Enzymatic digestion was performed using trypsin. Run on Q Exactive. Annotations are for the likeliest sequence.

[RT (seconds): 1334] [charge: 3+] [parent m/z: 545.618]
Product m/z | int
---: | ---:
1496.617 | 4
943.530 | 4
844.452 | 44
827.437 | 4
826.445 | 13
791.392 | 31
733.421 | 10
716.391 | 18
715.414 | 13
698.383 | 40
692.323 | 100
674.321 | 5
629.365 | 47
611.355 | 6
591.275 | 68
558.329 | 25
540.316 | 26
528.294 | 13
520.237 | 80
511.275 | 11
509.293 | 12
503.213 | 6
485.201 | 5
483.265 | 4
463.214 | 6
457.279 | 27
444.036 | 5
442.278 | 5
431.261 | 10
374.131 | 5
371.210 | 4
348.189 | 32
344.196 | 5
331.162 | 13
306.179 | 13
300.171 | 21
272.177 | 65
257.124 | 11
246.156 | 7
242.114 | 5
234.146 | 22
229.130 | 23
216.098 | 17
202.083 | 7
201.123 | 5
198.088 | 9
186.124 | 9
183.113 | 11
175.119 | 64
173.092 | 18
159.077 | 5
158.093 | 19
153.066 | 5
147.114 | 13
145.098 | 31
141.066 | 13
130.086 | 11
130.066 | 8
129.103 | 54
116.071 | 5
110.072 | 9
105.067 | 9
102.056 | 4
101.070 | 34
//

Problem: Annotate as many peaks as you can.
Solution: 692.32 y(7), 520.24 y(5), 591.28 y(6), 129.10 y(1)-H2O, 629.37 b(7), 844.45 b(9), 698.38 b(8)-H2O, 101.07 imm. Q, 348.19 y(3), 791.39 y(8), 145.10 internal-TA-CO, 457.28 b(5), 540.32 b(6)-H2O, 558.33 b(6), 234.15 y(2), 716.39 b(8), 173.09 internal-TA, 216.10 internal-SQ, 147.11 y(1), 306.18 b(7)-H2O^2, 141.07 internal-GT-H2O, 331.16 y(3)-NH3, 826.45 b(9)-H2O, 183.11 internal-VT-H2O, 130.09 y(1)-NH3, 198.09 internal-SQ-H2O, 186.12 b(2), 202.08 internal-NS, 463.21 y(4), 503.21 y(5)-NH3, 611.36 b(7)-H2O, 674.32 y(7)-H2O, 374.13 internal-GDNS, 201.12 internal-VT, 159.08 internal-GT, 344.20 b(4), 827.44 b(9)-NH3, 943.53 b(10)

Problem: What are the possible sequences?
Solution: KGTGLTASQVTAGDNSK
Probability correct: 99%

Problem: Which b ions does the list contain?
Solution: b2, b4, b5, b6, b7, b8, b9 and b10.

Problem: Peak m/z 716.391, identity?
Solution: m/z 716.391 is identified as b(8), representing the first 8 residues (KGTGLTAS), charge 1+.

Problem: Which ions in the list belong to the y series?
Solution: y1, y2, y3, y4, y5, y6, y7 and y8.

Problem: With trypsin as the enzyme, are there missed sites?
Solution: missed=1; after K1.